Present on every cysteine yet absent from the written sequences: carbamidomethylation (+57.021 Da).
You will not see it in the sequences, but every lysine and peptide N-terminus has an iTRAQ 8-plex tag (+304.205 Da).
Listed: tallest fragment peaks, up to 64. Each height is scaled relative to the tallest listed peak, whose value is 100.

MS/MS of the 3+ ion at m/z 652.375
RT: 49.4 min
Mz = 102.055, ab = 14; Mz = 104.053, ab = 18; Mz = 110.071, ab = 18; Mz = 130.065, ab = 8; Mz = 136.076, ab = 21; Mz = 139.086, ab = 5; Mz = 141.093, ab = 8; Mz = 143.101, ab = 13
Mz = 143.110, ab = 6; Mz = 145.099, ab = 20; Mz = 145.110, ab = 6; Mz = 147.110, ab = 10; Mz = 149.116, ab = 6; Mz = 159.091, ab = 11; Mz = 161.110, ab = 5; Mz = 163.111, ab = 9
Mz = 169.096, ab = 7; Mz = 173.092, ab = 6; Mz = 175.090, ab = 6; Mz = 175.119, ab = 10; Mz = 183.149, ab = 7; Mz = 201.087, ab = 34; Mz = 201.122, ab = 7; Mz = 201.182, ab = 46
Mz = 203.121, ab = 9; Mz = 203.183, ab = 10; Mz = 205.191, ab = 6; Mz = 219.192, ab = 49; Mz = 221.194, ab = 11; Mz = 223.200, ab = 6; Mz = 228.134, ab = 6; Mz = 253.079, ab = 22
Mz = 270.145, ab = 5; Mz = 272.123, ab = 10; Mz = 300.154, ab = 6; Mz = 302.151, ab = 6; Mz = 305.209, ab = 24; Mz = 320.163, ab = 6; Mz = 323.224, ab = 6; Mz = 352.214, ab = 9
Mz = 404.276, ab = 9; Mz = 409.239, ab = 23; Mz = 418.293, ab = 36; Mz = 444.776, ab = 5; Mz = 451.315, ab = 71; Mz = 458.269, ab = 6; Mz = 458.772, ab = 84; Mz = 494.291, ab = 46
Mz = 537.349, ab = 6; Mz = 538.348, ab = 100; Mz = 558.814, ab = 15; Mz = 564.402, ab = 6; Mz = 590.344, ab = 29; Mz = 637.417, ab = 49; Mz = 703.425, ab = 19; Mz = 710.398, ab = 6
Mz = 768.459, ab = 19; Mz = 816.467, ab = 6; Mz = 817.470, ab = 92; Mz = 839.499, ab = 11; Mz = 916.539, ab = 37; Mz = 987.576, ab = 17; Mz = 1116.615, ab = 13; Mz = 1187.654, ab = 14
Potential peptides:
1. IGDINVAEAMVSK, firm
Modified residues: only the fixed ones
Formula: C71[13C]14H147N21[15N]2O26S
Share of listed intensity explained: 52%
Bond coverage: 11 of 12
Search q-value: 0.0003
From protein: Staphylococcal nuclease domain-containing protein 1 (C7M84_008091, A0A423TAD8)
Taxon: Penaeus vannamei
Order taken from the database: G2-D3
Peak identities: E immonium at 102.055; M immonium at 104.053; int(AE-CO) at 173.092; int(AE) at 201.087; int(IN) at 228.134; int(AEA) at 272.123; int(VAE) at 300.154; int(AMV) at 302.151; cleaved tag at 305.209; b1+ at 418.293; y1+ at 451.315; y2+ at 538.348; b3+ at 590.344; y3+ at 637.417; b4+ at 703.425; y4+ at 768.459; b5+ at 817.470; y5+ at 839.499; b6+ at 916.539; b7+ at 987.576; b8+ at 1116.615; b9+ at 1187.654

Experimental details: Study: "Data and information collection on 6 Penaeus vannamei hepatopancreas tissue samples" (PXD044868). Species: Penaeus vannamei. Recorded for this sample: material: hepatopancreas; treatment: white spot syndrome virus infection; time: 12 h post infection. Enzyme: trypsin. Acquisition instrument: Q Exactive HF.